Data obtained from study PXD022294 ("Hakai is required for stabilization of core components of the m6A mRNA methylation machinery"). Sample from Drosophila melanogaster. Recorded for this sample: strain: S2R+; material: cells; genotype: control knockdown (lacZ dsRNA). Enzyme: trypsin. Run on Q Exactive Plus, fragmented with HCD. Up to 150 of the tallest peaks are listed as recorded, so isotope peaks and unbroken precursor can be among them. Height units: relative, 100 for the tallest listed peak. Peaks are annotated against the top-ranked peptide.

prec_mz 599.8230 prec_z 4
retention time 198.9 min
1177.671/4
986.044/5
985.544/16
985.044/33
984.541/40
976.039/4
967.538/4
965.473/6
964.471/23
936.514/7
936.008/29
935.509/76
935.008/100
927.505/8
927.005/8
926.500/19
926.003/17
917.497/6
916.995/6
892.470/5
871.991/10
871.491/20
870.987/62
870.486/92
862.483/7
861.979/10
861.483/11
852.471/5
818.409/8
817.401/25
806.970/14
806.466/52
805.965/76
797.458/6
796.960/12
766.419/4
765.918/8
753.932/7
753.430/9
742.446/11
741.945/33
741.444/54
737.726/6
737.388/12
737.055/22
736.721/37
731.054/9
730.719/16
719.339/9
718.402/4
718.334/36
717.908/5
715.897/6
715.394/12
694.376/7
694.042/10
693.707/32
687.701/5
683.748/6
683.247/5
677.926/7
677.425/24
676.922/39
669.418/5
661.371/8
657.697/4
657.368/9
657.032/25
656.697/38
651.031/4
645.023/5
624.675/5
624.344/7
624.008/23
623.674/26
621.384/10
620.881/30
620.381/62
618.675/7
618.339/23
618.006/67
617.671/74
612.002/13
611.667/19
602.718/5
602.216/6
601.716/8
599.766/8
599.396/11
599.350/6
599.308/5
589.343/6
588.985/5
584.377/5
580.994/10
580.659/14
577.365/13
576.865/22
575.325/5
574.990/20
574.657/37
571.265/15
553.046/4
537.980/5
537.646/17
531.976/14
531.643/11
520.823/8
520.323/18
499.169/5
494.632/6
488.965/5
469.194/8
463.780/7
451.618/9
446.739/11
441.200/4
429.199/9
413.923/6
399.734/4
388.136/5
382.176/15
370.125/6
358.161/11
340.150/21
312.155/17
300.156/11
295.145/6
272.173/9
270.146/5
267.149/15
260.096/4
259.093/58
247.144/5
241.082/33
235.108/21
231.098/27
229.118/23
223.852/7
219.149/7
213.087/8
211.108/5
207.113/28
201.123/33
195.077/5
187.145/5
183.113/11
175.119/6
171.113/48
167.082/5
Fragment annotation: [(175.119, "y1 +R"), (272.173, "y2 +P"), (669.418, "y5 +QIR"), (399.734, "y6²⁺ +E"), (463.780, "y7²⁺ +K"), (520.323, "y8²⁺ +L"), (576.865, "y9²⁺ +L"), (620.381, "y10²⁺ +S"), (413.923, "y10³⁺"), (676.922, "y11²⁺ +L"), (451.618, "y11³⁺"), (741.444, "y12²⁺ +E"), (494.632, "y12³⁺"), (805.965, "y13²⁺ +E"), (537.646, "y13³⁺"), (870.486, "y14²⁺ +E"), (580.659, "y14³⁺"), (935.008, "y15²⁺ +E"), (623.674, "y15³⁺"), (984.541, "y16²⁺ +V"), (656.697, "y16³⁺"), (171.113, "b2 +GI"), (300.156, "b3 +E"), (429.199, "b4 +E"), (796.960, "y13-H2O²⁺"), (861.483, "y14-H2O²⁺"), (926.003, "y15-H2O²⁺"), (183.113, "LS-H2O internal"), (201.123, "LS internal"), (211.108, "EV-H2O internal"), (229.118, "EV internal"), (231.098, "EE-CO internal"), (241.082, "EE-H2O internal"), (259.093, "EE internal"), (340.150, "EEV-H2O internal"), (358.161, "EEV internal"), (370.125, "EEE-H2O internal"), (388.136, "EEE internal"), (260.096, "EE internal M+1"), (520.823, "y8²⁺ M+1"), (537.980, "y13³⁺ M+1"), (577.365, "y9²⁺ M+1"), (580.994, "y14³⁺ M+1"), (620.881, "y10²⁺ M+1"), (621.384, "y10²⁺ M+2"), (624.008, "y15³⁺ M+1"), (624.344, "y15³⁺ M+2"), (624.675, "y15³⁺ M+3"), (657.032, "y16³⁺ M+1"), (657.368, "y16³⁺ M+2"), (657.697, "y16³⁺ M+3"), (677.425, "y11²⁺ M+1"), (677.926, "y11²⁺ M+2"), (741.945, "y12²⁺ M+1"), (742.446, "y12²⁺ M+2"), (797.458, "y13-H2O²⁺ M+1"), (806.466, "y13²⁺ M+1"), (806.970, "y13²⁺ M+2"), (861.979, "y14-H2O²⁺ M+1"), (862.483, "y14-H2O²⁺ M+2"), (870.987, "y14²⁺ M+1"), (871.491, "y14²⁺ M+2"), (871.991, "y14²⁺ M+3"), (926.500, "y15-H2O²⁺ M+1"), (927.005, "y15-H2O²⁺ M+2"), (927.505, "y15-H2O²⁺ M+3"), (935.509, "y15²⁺ M+1"), (936.008, "y15²⁺ M+2"), (936.514, "y15²⁺ M+3"), (985.044, "y16²⁺ M+1"), (985.544, "y16²⁺ M+2"), (986.044, "y16²⁺ M+3")]
Best match: GIEEVEEEELSLLKEQIRPR - 0.99
Modifications: none; Calculated mass: 2395.2595 Da; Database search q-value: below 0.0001; Organism: Drosophila melanogaster; Precursor neutral mass: 2395.263 Da